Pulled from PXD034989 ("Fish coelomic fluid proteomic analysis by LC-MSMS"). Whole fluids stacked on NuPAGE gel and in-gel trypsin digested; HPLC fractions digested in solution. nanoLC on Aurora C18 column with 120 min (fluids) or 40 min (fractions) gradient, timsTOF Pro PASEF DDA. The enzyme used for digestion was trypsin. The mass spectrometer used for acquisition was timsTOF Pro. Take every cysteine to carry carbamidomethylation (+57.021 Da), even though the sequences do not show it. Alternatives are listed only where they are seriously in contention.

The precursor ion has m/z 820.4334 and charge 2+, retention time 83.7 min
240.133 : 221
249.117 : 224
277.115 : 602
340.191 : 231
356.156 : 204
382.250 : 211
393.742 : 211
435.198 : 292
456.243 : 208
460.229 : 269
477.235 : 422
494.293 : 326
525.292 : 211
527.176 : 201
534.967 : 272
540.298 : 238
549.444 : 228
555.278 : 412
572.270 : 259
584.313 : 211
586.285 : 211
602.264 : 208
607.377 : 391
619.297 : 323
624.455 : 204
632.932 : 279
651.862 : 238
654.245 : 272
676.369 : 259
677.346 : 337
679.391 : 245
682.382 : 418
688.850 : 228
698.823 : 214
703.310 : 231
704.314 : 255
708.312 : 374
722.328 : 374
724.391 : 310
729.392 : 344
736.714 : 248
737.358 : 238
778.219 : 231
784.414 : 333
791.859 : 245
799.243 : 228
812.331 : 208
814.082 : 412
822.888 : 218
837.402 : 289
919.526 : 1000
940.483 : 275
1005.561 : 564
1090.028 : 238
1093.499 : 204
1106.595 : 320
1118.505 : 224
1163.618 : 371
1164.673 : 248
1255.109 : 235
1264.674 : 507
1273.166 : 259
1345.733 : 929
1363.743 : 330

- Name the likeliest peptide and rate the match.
  FEVTGTSPVDILSFK, secure, 99%

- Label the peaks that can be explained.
  y13-H2O+	1345.73
b2+	277.12
y9+	1005.56
y12+	1264.67
b4+	477.24
y13++	682.38
y5+	607.38
b7+	722.33
y11+	1163.62
y13+	1363.74
y4+	494.29
y10+	1106.60
b7-H2O+	704.31
a2+	249.12